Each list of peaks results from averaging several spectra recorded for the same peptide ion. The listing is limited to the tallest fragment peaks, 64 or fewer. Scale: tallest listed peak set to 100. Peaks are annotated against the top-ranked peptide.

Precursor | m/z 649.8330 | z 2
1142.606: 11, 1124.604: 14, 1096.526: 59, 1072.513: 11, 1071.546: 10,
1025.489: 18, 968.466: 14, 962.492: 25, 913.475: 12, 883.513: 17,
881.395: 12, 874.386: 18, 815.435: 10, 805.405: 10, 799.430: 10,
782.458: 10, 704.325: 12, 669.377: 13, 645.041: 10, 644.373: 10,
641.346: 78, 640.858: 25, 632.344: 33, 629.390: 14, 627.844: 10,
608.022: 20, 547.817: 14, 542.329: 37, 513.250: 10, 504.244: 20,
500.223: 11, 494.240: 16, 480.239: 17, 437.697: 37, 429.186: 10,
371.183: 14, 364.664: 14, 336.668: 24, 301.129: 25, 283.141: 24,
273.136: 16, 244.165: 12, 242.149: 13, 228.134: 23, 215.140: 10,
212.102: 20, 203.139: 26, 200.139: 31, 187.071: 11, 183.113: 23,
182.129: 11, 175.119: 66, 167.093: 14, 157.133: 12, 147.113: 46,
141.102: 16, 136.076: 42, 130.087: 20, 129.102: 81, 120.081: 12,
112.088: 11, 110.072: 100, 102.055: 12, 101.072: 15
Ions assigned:
  102.055 E immonium
  203.139 y2
  504.244 b11-H2O^2
  513.250 b11^2
  968.466 b10
  1025.489 b11
  1096.526 b12
Candidate sequences:
1. KSPPADEVGSGAIA, probability 60%
2. none of these, probability 40%

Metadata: Sample organism: Escherichia coli. Fragmentation method: HCD.